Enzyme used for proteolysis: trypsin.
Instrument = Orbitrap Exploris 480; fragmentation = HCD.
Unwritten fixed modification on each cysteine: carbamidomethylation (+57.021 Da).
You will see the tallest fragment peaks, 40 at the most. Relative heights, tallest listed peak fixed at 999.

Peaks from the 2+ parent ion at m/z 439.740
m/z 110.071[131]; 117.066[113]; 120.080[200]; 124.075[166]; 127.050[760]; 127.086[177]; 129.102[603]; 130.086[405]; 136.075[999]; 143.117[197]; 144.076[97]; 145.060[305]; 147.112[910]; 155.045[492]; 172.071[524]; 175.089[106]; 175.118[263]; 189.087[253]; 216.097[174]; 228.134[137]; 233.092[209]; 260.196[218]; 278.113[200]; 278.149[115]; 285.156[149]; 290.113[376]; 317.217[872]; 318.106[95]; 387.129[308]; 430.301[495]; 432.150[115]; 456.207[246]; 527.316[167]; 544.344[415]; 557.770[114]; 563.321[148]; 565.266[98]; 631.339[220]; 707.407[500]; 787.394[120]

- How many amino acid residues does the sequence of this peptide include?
  8 amino acid residues.

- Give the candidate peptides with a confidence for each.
  GNYNIGLK (prob. 0.99)

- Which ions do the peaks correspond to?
  129.102: y1-18; 130.086: y1-17; 136.075: Y immonium; 144.076: a2; 147.112: y1; 155.045: b2-17; 172.071: b2; 228.134: int(NI); 260.196: y2; 278.113: int(NY); 285.156: int(NIG); 317.217: y3; 318.106: b3-17; 430.301: y4; 432.150: b4-17; 527.316: y5-17; 544.344: y5; 707.407: y6

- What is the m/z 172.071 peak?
  m/z: 172.071 | Ion: b2 | Description: the first 2 residues (GN), charge 1+

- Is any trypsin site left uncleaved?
  None present.

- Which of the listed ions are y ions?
  y1, y2, y3, y4, y5 and y6.